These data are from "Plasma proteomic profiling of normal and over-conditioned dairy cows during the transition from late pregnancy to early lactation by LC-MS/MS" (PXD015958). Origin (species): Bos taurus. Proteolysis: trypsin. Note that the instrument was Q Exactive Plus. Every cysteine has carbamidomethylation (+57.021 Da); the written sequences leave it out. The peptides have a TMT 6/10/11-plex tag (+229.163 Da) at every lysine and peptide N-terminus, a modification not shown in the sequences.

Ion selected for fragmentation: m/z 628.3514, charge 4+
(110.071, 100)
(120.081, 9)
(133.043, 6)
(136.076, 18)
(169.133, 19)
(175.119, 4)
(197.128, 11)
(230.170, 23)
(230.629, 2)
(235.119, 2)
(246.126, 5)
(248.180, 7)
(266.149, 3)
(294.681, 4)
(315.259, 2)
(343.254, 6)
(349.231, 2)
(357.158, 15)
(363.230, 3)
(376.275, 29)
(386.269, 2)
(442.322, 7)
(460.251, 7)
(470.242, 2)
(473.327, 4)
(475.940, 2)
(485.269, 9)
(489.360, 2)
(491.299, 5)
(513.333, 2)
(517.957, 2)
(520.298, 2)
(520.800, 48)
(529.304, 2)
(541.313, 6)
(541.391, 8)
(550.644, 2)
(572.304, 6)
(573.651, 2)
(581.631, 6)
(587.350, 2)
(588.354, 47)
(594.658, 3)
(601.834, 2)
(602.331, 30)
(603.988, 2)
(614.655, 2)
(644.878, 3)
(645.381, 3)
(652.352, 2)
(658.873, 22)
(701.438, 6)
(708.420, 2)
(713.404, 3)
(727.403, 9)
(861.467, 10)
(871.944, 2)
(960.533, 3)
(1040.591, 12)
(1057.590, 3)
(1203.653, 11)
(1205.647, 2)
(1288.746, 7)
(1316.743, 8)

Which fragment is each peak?
imm. H at 110.071 | imm. C(cam) at 133.043 | imm. Y at 136.076 | internal PV-28 at 169.133 | internal PV at 197.128 | tag ion at 230.170 | internal HP at 235.119 | y3^2 at 294.681 | internal PVC at 357.158 | b4^2 at 363.230 | y1 at 376.275 | b1 at 386.269 | internal PVCL at 470.242 | b10^3 at 485.269 | y2 at 491.299 | y7-18^2 at 520.298 | b7^2 at 520.800 | y7^2 at 529.304 | b12^3 at 550.644 | y3 at 588.354 | b8^2 at 602.331 | b13^3 at 603.988 | b9^2 at 658.873 | y4 at 701.438 | b4-17 at 708.420 | b10^2 at 727.403 | y5 at 861.467 | y6 at 960.533 | b7 at 1040.591 | y7 at 1057.590 | b8 at 1203.653 | a9 at 1288.746 | b9 at 1316.743

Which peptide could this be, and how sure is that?
1. RPIELSDYIHPVCLPDK (99%)